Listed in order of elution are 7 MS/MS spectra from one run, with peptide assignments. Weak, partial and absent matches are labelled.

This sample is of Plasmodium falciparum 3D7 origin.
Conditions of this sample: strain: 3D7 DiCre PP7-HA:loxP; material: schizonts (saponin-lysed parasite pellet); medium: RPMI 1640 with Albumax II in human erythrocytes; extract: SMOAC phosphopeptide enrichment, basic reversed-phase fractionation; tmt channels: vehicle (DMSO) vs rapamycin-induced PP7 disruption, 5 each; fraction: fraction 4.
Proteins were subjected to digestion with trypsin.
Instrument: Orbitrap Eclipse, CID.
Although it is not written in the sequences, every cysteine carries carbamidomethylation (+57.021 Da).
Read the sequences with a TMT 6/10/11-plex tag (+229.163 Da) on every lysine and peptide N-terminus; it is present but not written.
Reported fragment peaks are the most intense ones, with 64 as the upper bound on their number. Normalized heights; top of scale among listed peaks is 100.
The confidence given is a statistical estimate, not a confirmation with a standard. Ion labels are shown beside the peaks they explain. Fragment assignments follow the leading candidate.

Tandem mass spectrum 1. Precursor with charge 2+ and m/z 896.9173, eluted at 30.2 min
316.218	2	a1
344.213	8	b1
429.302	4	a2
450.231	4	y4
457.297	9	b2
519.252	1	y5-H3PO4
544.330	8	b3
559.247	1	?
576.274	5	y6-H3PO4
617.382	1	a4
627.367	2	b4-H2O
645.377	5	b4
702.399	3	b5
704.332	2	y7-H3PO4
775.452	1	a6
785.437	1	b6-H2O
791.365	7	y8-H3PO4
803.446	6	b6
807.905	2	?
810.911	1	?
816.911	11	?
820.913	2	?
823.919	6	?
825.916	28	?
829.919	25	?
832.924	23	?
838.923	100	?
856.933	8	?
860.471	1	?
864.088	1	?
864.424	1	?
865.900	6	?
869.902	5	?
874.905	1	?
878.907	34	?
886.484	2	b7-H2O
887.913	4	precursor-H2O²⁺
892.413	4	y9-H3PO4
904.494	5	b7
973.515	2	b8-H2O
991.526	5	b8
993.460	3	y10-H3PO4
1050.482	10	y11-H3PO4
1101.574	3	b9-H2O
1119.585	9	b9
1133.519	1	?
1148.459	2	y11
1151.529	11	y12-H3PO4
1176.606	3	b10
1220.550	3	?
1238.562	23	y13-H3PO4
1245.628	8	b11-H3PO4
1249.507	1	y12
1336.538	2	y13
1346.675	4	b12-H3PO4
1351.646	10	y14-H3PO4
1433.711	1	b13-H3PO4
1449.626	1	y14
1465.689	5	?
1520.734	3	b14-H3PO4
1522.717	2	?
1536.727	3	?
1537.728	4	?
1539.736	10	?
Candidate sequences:
* NLSTGTTSQGS[+79.9663]TSSR (confidence 95%)
Theoretical neutral mass: 1791.8203 Da | Mass error: -0.1 ppm | Bonds covered: 11 of 14 | Observed mass: 1791.820 Da

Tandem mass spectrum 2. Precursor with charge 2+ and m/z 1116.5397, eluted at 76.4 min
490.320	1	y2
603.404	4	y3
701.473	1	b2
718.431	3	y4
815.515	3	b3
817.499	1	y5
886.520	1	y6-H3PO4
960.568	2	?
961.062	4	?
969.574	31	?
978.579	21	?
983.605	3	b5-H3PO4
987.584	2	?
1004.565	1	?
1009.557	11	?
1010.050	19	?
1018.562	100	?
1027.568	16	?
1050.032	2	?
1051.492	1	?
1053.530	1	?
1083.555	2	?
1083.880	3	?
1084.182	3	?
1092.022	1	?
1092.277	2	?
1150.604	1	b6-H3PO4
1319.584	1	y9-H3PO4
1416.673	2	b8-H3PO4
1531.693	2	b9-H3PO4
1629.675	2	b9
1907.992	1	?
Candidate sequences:
* NKNS[+79.9663]VS[+79.9663]S[+79.9663]VDINK (confidence 90%)
Theoretical neutral mass: 2231.0610 Da | Mass error: +1.7 ppm | Bonds covered: 6 of 11 | Observed mass: 2231.065 Da

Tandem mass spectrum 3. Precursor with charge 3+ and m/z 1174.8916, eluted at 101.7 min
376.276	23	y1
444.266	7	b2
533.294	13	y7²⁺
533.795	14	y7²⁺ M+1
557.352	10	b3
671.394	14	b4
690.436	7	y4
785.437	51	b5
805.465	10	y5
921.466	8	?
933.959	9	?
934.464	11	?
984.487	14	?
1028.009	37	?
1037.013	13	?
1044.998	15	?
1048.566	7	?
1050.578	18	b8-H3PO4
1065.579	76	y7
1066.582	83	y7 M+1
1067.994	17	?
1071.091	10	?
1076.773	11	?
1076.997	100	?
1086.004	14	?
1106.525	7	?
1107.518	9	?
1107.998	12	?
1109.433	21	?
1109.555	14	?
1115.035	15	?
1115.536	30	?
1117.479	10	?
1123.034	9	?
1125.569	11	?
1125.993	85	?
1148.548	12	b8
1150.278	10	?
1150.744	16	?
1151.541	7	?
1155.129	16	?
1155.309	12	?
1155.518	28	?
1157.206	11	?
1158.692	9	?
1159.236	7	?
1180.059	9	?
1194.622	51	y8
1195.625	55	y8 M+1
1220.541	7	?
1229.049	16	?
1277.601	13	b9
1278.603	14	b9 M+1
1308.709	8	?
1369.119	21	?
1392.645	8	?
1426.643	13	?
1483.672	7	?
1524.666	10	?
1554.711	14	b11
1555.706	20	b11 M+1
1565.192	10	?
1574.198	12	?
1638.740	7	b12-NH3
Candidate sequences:
* DVINNPS[+79.9663]VENYTSNENNIEPYDNTVK with an M+2 precursor (confidence 85%)
* another sequence or form (confidence 15%)
Theoretical neutral mass: 3519.6448 Da | Bonds covered: 12 of 25 | Observed mass: 3521.653 Da (M+2 peak)

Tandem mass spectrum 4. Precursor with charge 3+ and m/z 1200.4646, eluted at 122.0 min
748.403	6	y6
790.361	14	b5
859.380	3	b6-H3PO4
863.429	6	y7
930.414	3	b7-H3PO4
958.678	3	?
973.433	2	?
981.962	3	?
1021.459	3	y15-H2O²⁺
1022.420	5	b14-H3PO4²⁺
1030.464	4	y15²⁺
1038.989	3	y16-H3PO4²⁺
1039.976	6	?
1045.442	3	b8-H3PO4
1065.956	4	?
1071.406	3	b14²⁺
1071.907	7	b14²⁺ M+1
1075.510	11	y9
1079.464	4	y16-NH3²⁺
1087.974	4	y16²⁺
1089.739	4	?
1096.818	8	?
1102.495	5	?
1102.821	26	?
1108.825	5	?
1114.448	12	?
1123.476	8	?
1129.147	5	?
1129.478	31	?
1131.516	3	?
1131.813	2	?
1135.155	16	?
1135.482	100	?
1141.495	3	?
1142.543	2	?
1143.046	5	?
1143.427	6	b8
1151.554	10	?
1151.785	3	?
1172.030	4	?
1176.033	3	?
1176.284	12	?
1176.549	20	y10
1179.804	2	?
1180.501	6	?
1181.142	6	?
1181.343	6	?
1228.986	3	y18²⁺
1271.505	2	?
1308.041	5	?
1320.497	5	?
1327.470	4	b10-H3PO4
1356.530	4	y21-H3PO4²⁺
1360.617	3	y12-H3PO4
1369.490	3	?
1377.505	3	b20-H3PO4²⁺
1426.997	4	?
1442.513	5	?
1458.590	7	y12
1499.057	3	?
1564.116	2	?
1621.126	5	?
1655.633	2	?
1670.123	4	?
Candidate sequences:
* MNEADS[+79.9663]ADS[+79.9663]DDEKDS[+79.9663]DTPDDELMISR (confidence 75%)
* MNEADS[+79.9663]ADS[+79.9663]DDEKDSDT[+79.9663]PDDELMISR (confidence 15%)
Observed mass: 3598.372 Da

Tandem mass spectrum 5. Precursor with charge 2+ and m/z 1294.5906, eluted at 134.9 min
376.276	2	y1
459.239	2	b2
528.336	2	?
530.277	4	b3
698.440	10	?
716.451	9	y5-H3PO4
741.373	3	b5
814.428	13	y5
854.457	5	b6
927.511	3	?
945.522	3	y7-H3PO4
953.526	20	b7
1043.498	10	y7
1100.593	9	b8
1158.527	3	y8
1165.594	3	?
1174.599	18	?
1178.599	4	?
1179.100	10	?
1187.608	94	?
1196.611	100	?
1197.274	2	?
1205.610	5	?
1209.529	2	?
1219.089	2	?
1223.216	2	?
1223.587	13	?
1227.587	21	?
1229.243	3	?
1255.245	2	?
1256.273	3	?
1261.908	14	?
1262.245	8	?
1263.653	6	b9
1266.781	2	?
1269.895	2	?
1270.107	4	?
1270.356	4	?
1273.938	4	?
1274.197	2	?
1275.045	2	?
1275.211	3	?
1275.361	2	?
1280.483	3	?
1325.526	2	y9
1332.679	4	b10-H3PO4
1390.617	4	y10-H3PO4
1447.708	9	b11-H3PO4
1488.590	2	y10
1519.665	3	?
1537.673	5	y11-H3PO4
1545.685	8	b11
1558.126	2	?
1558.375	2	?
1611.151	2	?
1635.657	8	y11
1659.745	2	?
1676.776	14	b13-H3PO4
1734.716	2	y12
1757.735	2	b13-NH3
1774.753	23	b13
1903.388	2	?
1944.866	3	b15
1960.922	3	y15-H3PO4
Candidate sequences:
* N[+0.9840]NAPNLVFYS[+79.9663]DNDGLT[+79.9663]SK (confidence 50%)
* NN[+0.9840]APNLVFYS[+79.9663]DNDGLT[+79.9663]SK (confidence 40%)
Observed mass: 2587.167 Da

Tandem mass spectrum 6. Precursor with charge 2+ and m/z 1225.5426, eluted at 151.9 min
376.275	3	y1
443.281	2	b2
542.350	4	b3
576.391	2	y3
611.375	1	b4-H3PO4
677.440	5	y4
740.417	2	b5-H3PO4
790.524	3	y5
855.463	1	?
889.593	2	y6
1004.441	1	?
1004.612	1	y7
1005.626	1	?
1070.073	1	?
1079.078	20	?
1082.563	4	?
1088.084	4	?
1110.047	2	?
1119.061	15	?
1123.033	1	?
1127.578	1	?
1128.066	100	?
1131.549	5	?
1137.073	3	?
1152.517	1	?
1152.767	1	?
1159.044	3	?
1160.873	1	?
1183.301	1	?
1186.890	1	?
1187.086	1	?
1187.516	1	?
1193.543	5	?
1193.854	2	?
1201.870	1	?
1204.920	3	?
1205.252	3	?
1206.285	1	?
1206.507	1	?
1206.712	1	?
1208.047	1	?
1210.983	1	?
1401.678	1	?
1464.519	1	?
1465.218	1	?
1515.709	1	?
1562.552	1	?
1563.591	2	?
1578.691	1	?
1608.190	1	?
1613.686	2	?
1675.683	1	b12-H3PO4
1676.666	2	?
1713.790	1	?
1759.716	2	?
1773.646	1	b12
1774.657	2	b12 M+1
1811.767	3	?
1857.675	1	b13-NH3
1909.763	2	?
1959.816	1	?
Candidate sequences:
* NVVS[+79.9663]ENS[+79.9663]CS[+79.9663]DVITSLK (confidence 90%)
Theoretical neutral mass: 2449.0656 Da | Mass error: +2.1 ppm | Bonds covered: 8 of 15 | Observed mass: 2449.071 Da

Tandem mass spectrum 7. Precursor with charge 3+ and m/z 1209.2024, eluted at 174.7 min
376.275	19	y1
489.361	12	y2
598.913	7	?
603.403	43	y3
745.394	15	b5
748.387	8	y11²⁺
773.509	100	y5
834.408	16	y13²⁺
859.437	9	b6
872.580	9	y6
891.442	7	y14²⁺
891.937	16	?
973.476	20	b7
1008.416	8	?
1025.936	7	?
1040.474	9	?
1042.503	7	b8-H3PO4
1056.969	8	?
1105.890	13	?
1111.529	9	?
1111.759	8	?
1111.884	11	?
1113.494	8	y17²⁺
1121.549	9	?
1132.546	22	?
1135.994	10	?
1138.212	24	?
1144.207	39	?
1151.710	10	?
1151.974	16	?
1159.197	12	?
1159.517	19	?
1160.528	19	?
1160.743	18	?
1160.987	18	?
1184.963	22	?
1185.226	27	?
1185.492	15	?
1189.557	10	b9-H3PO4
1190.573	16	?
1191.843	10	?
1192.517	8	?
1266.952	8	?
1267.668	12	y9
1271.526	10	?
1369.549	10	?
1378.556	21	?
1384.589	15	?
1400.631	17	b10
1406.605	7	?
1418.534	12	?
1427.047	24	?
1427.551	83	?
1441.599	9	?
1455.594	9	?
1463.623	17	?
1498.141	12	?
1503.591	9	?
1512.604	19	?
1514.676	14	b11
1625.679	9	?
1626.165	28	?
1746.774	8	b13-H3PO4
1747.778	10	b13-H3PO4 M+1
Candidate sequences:
* SEADLNNS[+79.9663]FLNS[+79.9663]YNGDLDNS[+79.9663]NVGINLK (confidence 85%)
* SEADLNNS[+79.9663]FLNSY[+79.9663]NGDLDNS[+79.9663]NVGINLK (confidence 15%)
Theoretical neutral mass: 3624.5829 Da | Mass error: +0.7 ppm | Bonds covered: 14 of 26 | Observed mass: 3624.585 Da